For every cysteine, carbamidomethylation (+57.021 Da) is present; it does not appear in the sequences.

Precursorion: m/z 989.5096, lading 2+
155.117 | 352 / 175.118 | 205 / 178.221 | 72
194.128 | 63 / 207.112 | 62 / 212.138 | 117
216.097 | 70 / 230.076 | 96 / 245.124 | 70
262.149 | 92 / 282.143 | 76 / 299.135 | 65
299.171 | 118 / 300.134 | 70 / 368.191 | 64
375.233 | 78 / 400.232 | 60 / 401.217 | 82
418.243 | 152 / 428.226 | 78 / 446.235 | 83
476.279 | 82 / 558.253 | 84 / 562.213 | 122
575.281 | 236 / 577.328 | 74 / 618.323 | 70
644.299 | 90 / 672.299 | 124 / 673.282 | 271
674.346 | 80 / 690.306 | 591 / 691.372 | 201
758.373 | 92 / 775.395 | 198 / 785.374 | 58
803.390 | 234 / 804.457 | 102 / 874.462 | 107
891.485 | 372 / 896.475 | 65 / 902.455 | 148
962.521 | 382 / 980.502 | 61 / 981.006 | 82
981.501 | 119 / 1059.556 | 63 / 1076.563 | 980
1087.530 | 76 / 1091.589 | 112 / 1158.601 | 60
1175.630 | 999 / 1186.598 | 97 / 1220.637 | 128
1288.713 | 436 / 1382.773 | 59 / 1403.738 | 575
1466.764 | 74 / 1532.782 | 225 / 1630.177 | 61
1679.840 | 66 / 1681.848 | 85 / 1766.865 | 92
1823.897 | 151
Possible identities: {"(+26.02)-KGSFEDIVNASINTTLSR": "fairly confident"}
Precursor mass error: -6.1 ppm; Share of listed intensity explained: 84%; Cleavages seen: 17 of 17; Precursor neutral mass: 1977.005 Da; Order not shown by the fragments: none
Ions assigned:
155.117 | 352 = b1 / 175.118 | 205 = y1 / 178.221 | 72 = none
194.128 | 63 = b2-H2O / 207.112 | 62 = none / 212.138 | 117 = b2
216.097 | 70 = int NT / 230.076 | 96 = none / 245.124 | 70 = y2-NH3
262.149 | 92 = y2 / 282.143 | 76 = b3-NH3 / 299.135 | 65 = none
299.171 | 118 = b3 / 300.134 | 70 = none / 368.191 | 64 = none
375.233 | 78 = y3 / 400.232 | 60 = none / 401.217 | 82 = none
418.243 | 152 = a4 / 428.226 | 78 = b4-H2O / 446.235 | 83 = b4
476.279 | 82 = y4 / 558.253 | 84 = b5-NH3 / 562.213 | 122 = none
575.281 | 236 = b5 / 577.328 | 74 = y5 / 618.323 | 70 = none
644.299 | 90 = none / 672.299 | 124 = b6-H2O / 673.282 | 271 = b6-NH3
674.346 | 80 = y6-NH3 / 690.306 | 591 = b6 / 691.372 | 201 = y6
758.373 | 92 = none / 775.395 | 198 = a7 / 785.374 | 58 = b7-H2O
803.390 | 234 = b7 / 804.457 | 102 = y7 / 874.462 | 107 = y8-NH3
891.485 | 372 = y8 / 896.475 | 65 = none / 902.455 | 148 = b8
962.521 | 382 = y9 / 980.502 | 61 = prec-H2O(2+) / 981.006 | 82 = prec-H2O(2+) isotope
981.501 | 119 = prec-H2O(2+) 2nd isotope / 1059.556 | 63 = none / 1076.563 | 980 = y10
1087.530 | 76 = b10 / 1091.589 | 112 = none / 1158.601 | 60 = y11-NH3
1175.630 | 999 = y11 / 1186.598 | 97 = none / 1220.637 | 128 = none
1288.713 | 436 = y12 / 1382.773 | 59 = none / 1403.738 | 575 = y13
1466.764 | 74 = none / 1532.782 | 225 = y14 / 1630.177 | 61 = none
1679.840 | 66 = y15 / 1681.848 | 85 = none / 1766.865 | 92 = y16
1823.897 | 151 = y17

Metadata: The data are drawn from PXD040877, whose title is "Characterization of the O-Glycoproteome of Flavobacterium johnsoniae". This sample is of Flavobacterium johnsoniae UW101 origin. Conditions of this sample: strain: UW101; material: soluble fraction; extract: SDS-PAGE gel bands, trypsin digest. Proteins were digested with trypsin. What were the spectra measured on? Orbitrap Fusion Lumos.